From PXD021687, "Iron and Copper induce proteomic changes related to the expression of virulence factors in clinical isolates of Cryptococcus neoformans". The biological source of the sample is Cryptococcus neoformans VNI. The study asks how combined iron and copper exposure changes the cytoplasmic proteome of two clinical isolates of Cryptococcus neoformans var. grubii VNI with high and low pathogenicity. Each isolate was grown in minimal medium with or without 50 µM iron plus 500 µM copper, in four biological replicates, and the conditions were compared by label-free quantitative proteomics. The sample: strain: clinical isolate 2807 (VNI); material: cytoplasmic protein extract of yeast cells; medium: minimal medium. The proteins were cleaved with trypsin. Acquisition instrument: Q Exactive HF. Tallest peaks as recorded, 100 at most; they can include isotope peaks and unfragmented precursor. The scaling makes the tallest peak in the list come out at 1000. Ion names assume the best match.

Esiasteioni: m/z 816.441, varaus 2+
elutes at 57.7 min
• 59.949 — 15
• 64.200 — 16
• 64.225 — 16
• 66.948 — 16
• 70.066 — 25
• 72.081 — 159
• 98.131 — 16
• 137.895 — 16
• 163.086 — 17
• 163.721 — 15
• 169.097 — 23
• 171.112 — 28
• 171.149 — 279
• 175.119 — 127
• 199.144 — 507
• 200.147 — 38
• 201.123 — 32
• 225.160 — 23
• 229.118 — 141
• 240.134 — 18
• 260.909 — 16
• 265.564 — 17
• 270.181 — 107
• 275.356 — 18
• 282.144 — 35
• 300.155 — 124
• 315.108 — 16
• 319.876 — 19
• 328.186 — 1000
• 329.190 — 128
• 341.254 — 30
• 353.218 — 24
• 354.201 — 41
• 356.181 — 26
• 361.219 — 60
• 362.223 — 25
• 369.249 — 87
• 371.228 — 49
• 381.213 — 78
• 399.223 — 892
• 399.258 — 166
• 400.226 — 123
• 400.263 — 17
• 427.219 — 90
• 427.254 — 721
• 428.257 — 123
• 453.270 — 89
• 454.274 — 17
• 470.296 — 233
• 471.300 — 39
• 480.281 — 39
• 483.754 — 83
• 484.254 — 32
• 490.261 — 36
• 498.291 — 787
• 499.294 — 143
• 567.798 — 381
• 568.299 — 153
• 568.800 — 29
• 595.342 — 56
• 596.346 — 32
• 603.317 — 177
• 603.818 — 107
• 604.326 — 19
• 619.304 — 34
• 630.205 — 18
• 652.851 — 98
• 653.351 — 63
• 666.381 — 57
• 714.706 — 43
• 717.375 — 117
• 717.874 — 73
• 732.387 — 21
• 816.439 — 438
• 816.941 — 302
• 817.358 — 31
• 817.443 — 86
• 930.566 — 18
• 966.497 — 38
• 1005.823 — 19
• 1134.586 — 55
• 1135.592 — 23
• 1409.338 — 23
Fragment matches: [(175.12, "y1 +R"), (361.22, "y3 +SV"), (490.26, "y4 +E"), (619.30, "y5 +E"), (732.39, "y6 +L"), (966.50, "y8 +PH"), (483.75, "y8++"), (1134.59, "y10 +PA"), (567.80, "y10++"), (603.32, "y11++ +A"), (652.85, "y12++ +V"), (717.38, "y13++ +E"), (199.14, "b2 +VV"), (328.19, "b3 +E"), (427.25, "b4 +V"), (498.29, "b5 +A"), (595.34, "b6 +P"), (666.38, "b7 +A"), (480.28, "b5-H2O"), (171.15, "a2"), (399.26, "a4"), (470.30, "a5"), (816.44, "parent++"), (169.10, "AP internal"), (171.11, "VA internal"), (201.12, "VE-CO internal"), (229.12, "VE internal"), (240.13, "APA internal"), (282.14, "EVA-H2O internal"), (300.16, "EVA internal"), (399.22, "VEVA internal"), (70.07, "immonium P"), (72.08, "immonium V"), (200.15, "b2 M+1"), (329.19, "b3 M+1"), (362.22, "y3 M+1"), (400.23, "VEVA internal M+1"), (400.26, "a4 M+1"), (428.26, "b4 M+1"), (471.30, "a5 M+1"), (484.25, "y8++ M+1"), (499.29, "b5 M+1"), (568.30, "y10++ M+1"), (568.80, "y10++ M+2"), (596.35, "b6 M+1"), (603.82, "y11++ M+1"), (604.33, "y11++ M+2"), (653.35, "y12++ M+1"), (717.87, "y13++ M+1"), (816.94, "parent++ M+1"), (817.44, "parent++ M+2"), (1135.59, "y10 M+1")]
Ranked matches: {"VVEVAPAPHLEESVR": "near certain"}
Monoisotopic mass: 1630.8679 Da; Cleavages seen: 11 of 14; From protein: Pyruvate carboxylase (CNAG_05907, J9VP17)